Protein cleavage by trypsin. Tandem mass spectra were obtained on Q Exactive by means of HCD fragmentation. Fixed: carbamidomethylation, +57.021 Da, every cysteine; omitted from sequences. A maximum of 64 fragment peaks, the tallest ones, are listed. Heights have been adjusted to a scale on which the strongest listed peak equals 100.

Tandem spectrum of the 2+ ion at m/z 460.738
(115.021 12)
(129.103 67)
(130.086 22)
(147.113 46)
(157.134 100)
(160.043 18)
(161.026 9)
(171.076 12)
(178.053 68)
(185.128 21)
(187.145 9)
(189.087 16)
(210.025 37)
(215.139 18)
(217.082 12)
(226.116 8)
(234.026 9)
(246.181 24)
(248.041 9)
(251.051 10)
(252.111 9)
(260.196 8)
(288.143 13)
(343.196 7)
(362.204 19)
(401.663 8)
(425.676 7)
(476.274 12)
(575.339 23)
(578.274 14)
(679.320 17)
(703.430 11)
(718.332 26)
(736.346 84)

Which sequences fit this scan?
AIGTTDGTGK, 0.99

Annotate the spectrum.
157.13: a2
736.35: y8
129.10: y1-H2O
147.11: y1
718.33: y8-H2O
130.09: y1-NH3
185.13: b2
362.20: y4
679.32: y7
189.09: internal TD-CO
578.27: y6
217.08: internal TD
343.20: b4